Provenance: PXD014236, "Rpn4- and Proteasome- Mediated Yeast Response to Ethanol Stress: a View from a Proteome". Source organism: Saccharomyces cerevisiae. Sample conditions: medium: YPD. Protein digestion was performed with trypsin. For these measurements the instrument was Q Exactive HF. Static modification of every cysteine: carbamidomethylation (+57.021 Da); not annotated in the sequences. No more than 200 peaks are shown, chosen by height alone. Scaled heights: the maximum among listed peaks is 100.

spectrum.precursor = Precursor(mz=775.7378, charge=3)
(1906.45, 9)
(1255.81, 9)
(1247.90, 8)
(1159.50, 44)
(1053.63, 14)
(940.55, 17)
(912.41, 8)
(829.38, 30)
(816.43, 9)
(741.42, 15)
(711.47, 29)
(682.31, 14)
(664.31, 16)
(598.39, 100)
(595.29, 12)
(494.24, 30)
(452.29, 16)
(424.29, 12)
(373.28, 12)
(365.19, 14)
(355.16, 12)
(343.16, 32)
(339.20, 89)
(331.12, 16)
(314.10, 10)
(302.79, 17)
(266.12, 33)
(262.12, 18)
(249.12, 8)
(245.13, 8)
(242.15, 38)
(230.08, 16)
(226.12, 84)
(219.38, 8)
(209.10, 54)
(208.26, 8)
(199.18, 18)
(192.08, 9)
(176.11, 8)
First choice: AHGVETSFTNDLLNDLPQLIK (99%)
Elemental formula: C103H165N27O34; Precursor mass error: -4.1 ppm; Share of listed intensity explained: 80%; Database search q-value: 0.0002; Protein match: Cystathionine gamma-lyase (CYS3, P31373); Residues: 117-137; Termini: one end was not made by the enzyme; Residues whose order the peaks leave open: A1-H2, T9-D11, N14-D15, P17-Q18, L19-K21
Matched peaks: [(209.10, "b2"), (226.12, "int. PQ"), (230.08, "int. ND"), (242.15, "int. QL"), (249.12, "int. FT"), (266.12, "b3"), (331.12, "int. TND"), (339.20, "int. LPQ"), (343.16, "int. NDL"), (365.19, "b4"), (373.28, "y3"), (452.29, "int. LPQL"), (494.24, "b5"), (595.29, "b6"), (598.39, "y5"), (664.31, "b7-H2O"), (682.31, "b7"), (711.47, "y6"), (829.38, "b8"), (912.41, "b9-H2O"), (940.55, "y8"), (1053.63, "y9"), (1159.50, "b11")]